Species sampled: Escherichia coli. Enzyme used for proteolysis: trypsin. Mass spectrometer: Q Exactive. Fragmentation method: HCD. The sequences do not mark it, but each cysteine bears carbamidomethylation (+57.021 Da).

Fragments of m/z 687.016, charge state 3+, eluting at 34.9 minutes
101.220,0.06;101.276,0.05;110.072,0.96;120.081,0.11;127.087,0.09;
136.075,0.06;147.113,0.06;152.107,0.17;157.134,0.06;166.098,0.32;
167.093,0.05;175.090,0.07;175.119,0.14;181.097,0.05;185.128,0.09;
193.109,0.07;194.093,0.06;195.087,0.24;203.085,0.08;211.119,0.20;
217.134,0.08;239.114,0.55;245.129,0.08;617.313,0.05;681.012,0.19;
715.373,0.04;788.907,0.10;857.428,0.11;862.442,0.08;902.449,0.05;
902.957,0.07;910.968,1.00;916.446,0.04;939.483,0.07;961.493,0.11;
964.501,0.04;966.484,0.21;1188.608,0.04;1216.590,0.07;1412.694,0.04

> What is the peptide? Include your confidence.
HTPFFK[+68.0262]GYRPQFYFR
Estimated confidence: 0.99

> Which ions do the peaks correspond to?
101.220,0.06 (unknown);101.276,0.05 (unknown);110.072,0.96 (H immonium);120.081,0.11 (F immonium);127.087,0.09 (unknown);
136.075,0.06 (Y immonium);147.113,0.06 (unknown);152.107,0.17 (unknown);157.134,0.06 (unknown);166.098,0.32 (unknown);
167.093,0.05 (unknown);175.090,0.07 (unknown);175.119,0.14 (y1);181.097,0.05 (unknown);185.128,0.09 (unknown);
193.109,0.07 (unknown);194.093,0.06 (unknown);195.087,0.24 (unknown);203.085,0.08 (unknown);211.119,0.20 (a2);
217.134,0.08 (internal PF-CO);239.114,0.55 (b2);245.129,0.08 (internal PF);617.313,0.05 (y9^2+);681.012,0.19 (p-H2O^3+);
715.373,0.04 (y10^2+);788.907,0.10 (y11^2+);857.428,0.11 (y6);862.442,0.08 (y12^2+);902.449,0.05 (y13-NH3^2+);
902.957,0.07 (y13-NH3^2+ M+1);910.968,1.00 (y13^2+);916.446,0.04 (unknown);939.483,0.07 (unknown);961.493,0.11 (y14^2+);
964.501,0.04 (unknown);966.484,0.21 (unknown);1188.608,0.04 (unknown);1216.590,0.07 (y9-NH3);1412.694,0.04 (unknown)

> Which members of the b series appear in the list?
b2.

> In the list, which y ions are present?
y1, y6, y9, y10, y11, y12, y13 and y14.